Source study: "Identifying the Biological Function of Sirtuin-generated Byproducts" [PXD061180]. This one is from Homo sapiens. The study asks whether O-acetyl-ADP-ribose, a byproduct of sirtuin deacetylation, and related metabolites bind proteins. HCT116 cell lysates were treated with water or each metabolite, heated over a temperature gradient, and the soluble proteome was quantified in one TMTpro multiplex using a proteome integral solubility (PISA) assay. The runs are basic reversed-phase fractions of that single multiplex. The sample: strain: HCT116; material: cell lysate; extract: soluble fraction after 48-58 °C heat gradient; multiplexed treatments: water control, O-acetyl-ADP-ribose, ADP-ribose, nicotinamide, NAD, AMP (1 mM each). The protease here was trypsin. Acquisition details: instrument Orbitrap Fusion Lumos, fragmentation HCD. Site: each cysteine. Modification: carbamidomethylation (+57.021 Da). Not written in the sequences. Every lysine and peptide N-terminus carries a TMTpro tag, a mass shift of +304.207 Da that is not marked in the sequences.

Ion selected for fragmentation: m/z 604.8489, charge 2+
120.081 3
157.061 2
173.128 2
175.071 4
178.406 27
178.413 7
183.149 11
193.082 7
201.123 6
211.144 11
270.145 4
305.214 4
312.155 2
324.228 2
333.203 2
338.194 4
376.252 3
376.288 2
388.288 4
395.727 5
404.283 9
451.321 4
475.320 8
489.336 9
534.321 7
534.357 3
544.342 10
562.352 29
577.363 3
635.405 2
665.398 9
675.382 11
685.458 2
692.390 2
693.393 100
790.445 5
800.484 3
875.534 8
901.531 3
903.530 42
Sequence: VASMPLISS 0.99
Elemental formula: C47[13C]7H94N10[15N]2O16S
Precursor error: +2.1 ppm
Explained intensity: 75%
Cleavages seen: 7 of 8
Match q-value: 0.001
Termini: one end was not made by the enzyme
Fragment assignments: internal IS-CO at 173.128, y2-H2O at 175.071, internal PL-CO at 183.149, y2 at 193.082, internal IS at 201.123, internal PL at 211.144, cleaved tag at 305.214, internal PLI at 324.228, a1 at 376.288, b1 at 404.283, b2 at 475.320, a3 at 534.357, b3-H2O at 544.342, b3 at 562.352, a4 at 665.398, b4-H2O at 675.382, b4 at 693.393, b5 at 790.445, a6 at 875.534, b6 at 903.530